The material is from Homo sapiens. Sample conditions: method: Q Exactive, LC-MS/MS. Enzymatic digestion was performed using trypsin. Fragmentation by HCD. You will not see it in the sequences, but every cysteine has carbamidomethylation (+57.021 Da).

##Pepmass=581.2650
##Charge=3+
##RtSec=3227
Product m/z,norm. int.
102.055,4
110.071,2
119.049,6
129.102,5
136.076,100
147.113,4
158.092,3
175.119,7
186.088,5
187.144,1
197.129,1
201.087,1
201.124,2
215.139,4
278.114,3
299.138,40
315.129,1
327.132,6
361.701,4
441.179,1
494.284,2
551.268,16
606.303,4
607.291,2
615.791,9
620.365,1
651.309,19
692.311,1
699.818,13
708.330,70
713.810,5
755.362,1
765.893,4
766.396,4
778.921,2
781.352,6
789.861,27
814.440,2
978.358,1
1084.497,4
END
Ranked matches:
* YYNAESYEVERYR | 99%
Mods: none
Formula: C78H108N20O26
Theoretical neutral mass: 1740.7744 Da
Intensity explained: 88%
Cleavages seen: 8 of 12
Protein's organism: Homo sapiens
Stretches of unproven order: S6-E8, V9-E10, R11-Y12
Matched peaks: 102.055 imm. E, 136.076 imm. Y, 158.092 y1-NH3, 175.119 y1, 186.088 internal-NA, 201.087 internal-AE, 278.114 internal-YN, 299.138 a2, 315.129 internal-NAE, 327.132 b2, 361.701 y5++, 441.179 b3, 494.284 y3, 551.268 y8++, 606.303 y4-NH3, 615.791 y9++, 651.309 y10++, 699.818 y11-NH3++, 708.330 y11++, 781.352 y12-NH3++, 789.861 y12++, 1084.497 y8-NH3